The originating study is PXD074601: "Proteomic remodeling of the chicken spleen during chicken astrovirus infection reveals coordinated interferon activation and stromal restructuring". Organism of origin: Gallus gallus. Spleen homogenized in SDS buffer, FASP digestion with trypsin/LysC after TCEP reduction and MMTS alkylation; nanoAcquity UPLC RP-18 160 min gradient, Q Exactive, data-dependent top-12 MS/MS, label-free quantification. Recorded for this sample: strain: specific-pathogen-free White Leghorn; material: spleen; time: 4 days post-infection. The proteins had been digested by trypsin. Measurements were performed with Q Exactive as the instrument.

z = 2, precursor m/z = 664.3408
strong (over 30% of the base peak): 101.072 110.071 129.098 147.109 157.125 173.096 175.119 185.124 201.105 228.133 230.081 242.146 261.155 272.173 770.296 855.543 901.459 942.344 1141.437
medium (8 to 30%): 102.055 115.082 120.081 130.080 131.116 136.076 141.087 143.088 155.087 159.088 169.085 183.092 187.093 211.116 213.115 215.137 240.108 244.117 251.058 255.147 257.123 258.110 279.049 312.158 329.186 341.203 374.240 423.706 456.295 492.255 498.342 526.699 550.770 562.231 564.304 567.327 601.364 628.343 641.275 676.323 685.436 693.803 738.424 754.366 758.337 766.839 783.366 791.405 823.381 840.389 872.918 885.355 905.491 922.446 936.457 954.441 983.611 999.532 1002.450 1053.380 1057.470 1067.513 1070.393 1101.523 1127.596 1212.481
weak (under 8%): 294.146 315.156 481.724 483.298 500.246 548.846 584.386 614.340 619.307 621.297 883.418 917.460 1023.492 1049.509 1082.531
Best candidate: AEGANFHNILNK, strong, 90%
Calculated monoisotopic mass: 1326.6680 Da
Mass error: -0.8 ppm
Bonds covered: 7 of 11
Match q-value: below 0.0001
Protein's organism: Gallus gallus
Neutral mass: 1326.667 Da
Stretches of unproven order: A1-E2, N5-F6, N8-I9, N11-K12
Peak assignments:
  102.06 immonium E
  110.07 immonium H
  120.08 immonium F
  258.11 b3
  261.16 y2
  374.24 y3
  564.30 y10++
  601.36 y5
  738.42 y6
  954.44 b9
  999.53 y8
  1049.51 b10-H2O
  1067.51 b10
  1127.60 y10